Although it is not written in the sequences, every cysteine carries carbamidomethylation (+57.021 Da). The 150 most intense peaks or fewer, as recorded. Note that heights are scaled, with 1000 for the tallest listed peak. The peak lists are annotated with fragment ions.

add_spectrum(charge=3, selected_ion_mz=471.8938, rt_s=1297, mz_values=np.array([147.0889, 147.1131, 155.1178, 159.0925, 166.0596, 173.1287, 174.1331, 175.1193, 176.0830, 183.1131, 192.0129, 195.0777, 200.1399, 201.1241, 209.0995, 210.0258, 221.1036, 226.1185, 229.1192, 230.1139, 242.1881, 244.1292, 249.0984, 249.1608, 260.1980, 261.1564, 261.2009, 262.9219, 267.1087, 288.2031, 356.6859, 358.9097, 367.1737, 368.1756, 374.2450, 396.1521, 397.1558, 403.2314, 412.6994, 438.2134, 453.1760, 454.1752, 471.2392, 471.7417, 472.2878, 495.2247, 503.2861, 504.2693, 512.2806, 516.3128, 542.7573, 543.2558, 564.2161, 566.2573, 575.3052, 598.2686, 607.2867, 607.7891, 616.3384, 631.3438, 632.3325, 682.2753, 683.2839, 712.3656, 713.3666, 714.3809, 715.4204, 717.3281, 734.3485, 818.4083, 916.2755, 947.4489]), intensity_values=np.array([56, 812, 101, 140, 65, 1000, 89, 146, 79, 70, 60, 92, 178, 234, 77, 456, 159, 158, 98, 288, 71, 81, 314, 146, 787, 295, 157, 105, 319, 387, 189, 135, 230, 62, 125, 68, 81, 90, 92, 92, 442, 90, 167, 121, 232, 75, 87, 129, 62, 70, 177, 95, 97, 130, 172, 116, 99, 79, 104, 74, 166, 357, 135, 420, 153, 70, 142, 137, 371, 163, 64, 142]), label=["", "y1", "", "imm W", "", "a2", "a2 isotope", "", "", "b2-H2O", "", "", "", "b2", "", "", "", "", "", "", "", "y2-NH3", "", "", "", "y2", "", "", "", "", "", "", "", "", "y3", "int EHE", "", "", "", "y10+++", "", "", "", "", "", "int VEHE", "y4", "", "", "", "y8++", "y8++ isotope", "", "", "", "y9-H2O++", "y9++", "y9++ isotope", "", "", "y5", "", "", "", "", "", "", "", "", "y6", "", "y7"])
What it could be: {"TVEHEWEELNK": "99%"}
Calculated monoisotopic mass: 1412.6572 Da
Precursor mass error: +1.7 ppm
Share of listed intensity explained: 32%
Observed mass: 1412.660 Da
Order taken from the database: none

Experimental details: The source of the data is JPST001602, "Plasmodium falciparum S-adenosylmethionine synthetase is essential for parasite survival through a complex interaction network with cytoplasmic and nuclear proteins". The sample: organism: Plasmodium falciparum; strain: NF54; extract: streptavidin pull-down of biotinylated proteins; method: nanoLC-MS/MS Orbitrap Exploris 480 DDA positive mode. Proteolytic enzyme: trypsin. Peptide fragmentation: HCD.